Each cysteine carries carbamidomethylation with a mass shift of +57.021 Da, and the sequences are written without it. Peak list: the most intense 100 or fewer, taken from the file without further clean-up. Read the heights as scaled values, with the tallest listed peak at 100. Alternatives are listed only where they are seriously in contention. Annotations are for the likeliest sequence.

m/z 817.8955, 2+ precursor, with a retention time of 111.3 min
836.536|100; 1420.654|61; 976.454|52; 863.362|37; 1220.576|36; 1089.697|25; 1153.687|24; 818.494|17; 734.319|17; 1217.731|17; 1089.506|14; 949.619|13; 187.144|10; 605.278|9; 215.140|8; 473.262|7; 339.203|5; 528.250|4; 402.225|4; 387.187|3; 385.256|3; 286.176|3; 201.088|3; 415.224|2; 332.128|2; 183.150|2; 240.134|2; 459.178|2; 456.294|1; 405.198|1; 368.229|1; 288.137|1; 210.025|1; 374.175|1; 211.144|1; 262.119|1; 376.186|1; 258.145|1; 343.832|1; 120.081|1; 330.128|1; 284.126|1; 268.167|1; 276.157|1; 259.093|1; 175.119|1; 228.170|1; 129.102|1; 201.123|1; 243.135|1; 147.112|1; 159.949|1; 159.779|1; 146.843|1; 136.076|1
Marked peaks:
147.112 y1
276.157 y2
405.198 y3
605.278 y5
734.319 y6
863.362 y7
976.454 y8
1220.576 y10
1420.654 y12
215.140 b2
286.176 b3
415.224 b4
129.102 y1-H2O
258.145 y2-H2O
387.187 y3-H2O
268.167 b3-H2O
528.250 b5-H2O
187.144 a2
201.088 AE internal
243.135 LQ[Deamidated] internal
259.093 Q[Deamidated]E internal
330.128 Q[Deamidated]EA internal
332.128 AEM internal
374.175 EML internal
Proposed peptide: TLAEMLLQ[Deamidated]EAEEEK (99%)
Modified residues: deamidation on Q8 | Molecular formula: C69H115N15O28S | Mass error: +0.5 ppm | Bonds covered: 10 of 13 | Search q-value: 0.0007 | Species: Homo sapiens | Observed mass: 1633.776 Da

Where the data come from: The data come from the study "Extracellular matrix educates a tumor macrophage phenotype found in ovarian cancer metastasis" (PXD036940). Organism(s): Homo sapiens. Conditions of this sample: clinical group: ovarian cancer metastasis; extract: ECM enrichment, urea solubilization, trypsin digest. Protein cleavage by trypsin. Instrument = Q Exactive.